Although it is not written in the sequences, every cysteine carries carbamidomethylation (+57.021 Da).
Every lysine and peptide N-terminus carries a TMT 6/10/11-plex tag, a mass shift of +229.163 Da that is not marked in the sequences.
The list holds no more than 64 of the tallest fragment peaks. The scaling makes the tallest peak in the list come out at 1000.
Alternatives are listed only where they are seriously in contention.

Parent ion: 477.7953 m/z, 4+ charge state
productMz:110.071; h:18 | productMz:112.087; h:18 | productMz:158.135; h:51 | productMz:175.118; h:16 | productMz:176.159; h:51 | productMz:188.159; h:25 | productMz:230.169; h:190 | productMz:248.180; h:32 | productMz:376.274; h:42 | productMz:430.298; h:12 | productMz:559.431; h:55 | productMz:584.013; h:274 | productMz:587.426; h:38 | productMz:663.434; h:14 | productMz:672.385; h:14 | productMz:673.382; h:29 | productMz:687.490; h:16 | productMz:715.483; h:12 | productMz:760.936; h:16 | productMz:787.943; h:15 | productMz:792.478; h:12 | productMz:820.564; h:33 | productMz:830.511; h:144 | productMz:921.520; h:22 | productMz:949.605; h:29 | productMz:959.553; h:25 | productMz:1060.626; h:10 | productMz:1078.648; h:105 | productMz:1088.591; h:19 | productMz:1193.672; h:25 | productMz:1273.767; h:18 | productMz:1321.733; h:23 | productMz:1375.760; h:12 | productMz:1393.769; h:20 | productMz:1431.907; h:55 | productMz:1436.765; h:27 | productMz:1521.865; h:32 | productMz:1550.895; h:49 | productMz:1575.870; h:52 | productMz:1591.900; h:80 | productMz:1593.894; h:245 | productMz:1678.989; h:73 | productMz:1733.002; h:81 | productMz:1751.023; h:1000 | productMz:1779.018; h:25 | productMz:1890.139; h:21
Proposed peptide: KQDEESKK, probability 99%
PTMs: only the fixed ones
Chemical formula: C72[13C]16H150N16[15N]4O25
Monoisotopic mass: 1907.1499 Da
Precursor error: +1.1 ppm
Explained intensity: 24%
Source protein: Uncharacterized protein (NEMVEDRAFT_v1g240013, A7RQP4)
Position in protein: 424-431
Precursor neutral mass: 1907.152 Da
Stretches of unproven order: S6-K7
Fragment assignments: 376.274 (y1) | 820.564 (y3) | 949.605 (y4) | 1078.648 (y5) | 1193.672 (y6) | 1321.733 (y7) | 587.426 (b1) | 715.483 (b2) | 830.511 (b3) | 959.553 (b4) | 1088.591 (b5) | 559.431 (a1) | 687.490 (a2) | 230.169 (whole tag)

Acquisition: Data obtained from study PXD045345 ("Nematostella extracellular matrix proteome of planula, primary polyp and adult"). The sample comes from Nematostella vectensis. Conditions of this sample: material: decellularized mesoglea (extracellular matrix). Protease used: trypsin. Mass spectrometer: Q Exactive.